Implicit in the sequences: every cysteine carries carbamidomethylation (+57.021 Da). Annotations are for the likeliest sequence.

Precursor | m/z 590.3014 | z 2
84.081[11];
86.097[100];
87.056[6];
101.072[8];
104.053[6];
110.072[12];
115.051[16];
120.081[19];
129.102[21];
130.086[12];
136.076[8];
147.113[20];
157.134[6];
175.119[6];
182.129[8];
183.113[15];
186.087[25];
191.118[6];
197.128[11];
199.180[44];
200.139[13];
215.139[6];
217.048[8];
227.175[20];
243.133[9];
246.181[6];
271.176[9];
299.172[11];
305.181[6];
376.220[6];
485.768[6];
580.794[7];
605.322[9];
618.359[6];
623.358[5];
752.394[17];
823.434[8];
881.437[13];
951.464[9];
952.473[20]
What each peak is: 147.113 -> y1, 305.181 -> y3, 376.220 -> y4, 605.322 -> y6, 752.394 -> y7, 881.437 -> y8, 115.051 -> b1, 186.087 -> b2, 299.172 -> b3, 129.102 -> y1-H2O, 130.086 -> y1-NH3, 87.056 -> a1, 271.176 -> a3, 215.139 -> IE-CO internal, 243.133 -> IE internal, 84.081 -> imm(K-NH3), 86.097 -> imm(L/I), 101.072 -> imm(Q), 120.081 -> imm(F)
Sequence: (carb)-AAIEFTQATGK
Match probability: 0.85
Other candidates: anything else 0.15
Molecular formula: C51H82N14O18; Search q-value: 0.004; Order not fixed by the main ion series: T6-Q7, T9-G10

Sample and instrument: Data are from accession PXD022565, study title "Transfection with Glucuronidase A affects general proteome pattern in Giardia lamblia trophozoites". The sample was sourced from Giardia duodenalis assemblage B. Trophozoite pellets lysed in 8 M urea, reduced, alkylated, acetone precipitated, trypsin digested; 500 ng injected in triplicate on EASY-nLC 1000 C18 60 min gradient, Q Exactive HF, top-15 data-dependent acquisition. Sample conditions: strain: WBC6; material: trophozoites; genotype: wild type (untransfected); medium: modified TYI-S-33. Digestion: trypsin. Fragmentation: HCD; instrument: Q Exactive HF.